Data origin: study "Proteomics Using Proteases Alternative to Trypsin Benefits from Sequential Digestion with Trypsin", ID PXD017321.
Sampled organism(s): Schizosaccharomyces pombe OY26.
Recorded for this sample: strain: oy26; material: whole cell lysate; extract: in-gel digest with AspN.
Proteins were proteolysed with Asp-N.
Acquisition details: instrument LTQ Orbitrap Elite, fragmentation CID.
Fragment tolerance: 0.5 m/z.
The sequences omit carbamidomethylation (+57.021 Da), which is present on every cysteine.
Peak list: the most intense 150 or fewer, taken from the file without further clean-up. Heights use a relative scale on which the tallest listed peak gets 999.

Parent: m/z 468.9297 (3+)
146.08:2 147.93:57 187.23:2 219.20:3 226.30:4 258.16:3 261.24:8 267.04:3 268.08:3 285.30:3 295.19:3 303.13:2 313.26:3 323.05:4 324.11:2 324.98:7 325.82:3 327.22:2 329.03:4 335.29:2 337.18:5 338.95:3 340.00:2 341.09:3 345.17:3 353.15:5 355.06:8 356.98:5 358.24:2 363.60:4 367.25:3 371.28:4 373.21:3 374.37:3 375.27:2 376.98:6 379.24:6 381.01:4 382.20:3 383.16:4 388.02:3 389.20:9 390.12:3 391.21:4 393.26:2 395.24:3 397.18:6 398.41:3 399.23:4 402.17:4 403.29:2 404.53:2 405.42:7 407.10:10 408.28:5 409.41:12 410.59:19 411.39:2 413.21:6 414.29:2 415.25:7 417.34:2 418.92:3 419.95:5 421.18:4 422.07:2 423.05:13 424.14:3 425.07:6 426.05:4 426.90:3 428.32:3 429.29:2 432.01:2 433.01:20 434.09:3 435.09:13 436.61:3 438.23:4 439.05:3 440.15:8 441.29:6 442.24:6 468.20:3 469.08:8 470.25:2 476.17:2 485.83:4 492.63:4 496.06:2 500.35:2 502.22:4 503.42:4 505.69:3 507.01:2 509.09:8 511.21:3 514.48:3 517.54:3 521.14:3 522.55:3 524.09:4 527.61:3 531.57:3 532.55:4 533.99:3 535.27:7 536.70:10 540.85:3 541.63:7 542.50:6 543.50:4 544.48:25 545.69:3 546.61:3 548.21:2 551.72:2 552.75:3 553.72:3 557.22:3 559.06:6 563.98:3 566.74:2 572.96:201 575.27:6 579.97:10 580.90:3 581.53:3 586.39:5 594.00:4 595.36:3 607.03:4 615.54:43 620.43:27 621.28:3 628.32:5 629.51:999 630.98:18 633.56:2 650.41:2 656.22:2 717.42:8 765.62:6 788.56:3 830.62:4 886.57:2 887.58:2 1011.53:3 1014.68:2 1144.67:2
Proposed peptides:
1. DKKVFVLGEAGIE	90%
Share of listed intensity explained: 66%; Bonds covered: 3 of 12; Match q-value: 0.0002; Measured neutral mass: 1403.767 Da
Fragment assignments:
147.93: y1
544.48: b10^2+
572.96: b11^2+
620.43: b12-H2O^2+
629.51: b12^2+